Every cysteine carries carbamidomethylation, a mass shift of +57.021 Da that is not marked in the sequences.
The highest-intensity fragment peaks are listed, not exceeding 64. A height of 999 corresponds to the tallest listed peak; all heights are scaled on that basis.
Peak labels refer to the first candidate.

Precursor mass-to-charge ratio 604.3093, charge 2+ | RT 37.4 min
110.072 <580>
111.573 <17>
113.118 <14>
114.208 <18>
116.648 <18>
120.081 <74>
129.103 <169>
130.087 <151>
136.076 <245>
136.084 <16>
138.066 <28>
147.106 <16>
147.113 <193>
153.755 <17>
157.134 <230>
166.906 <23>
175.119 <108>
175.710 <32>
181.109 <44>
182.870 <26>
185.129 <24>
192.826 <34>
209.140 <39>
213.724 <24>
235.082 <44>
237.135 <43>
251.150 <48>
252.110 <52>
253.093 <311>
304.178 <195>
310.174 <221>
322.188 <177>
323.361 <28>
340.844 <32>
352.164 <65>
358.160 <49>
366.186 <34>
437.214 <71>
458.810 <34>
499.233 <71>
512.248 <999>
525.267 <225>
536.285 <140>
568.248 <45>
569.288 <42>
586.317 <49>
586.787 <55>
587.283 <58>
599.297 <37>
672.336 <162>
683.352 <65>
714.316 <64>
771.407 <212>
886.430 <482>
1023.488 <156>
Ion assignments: 147.113 -> y1; 310.174 -> y2; 525.267 -> y4; 672.336 -> y5; 771.407 -> y6; 886.430 -> y7; 1023.488 -> y8; 512.248 -> y8^2; 185.129 -> b2; 322.188 -> b3; 437.214 -> b4; 536.285 -> b5; 683.352 -> b6; 129.103 -> y1-18; 130.087 -> y1-17; 304.178 -> b3-18; 157.134 -> a2; 251.150 -> int(IH); 253.093 -> int(HD); 352.164 -> int(HDV); 499.233 -> int(HDVF); 110.072 -> imm(H); 120.081 -> imm(F); 136.076 -> imm(Y)
Hits: {"AIHDVFSQYK": "firm"}
Mods: none
Elemental formula: C56H82N14O16
Monoisotopic mass: 1206.6033 Da
Bonds covered: 7 of 9
Observed mass: 1206.604 Da
Residues the ladder does not order: A1-I2, S7-Q8

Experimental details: Biological source: Homo sapiens. Peptide fragmentation: HCD.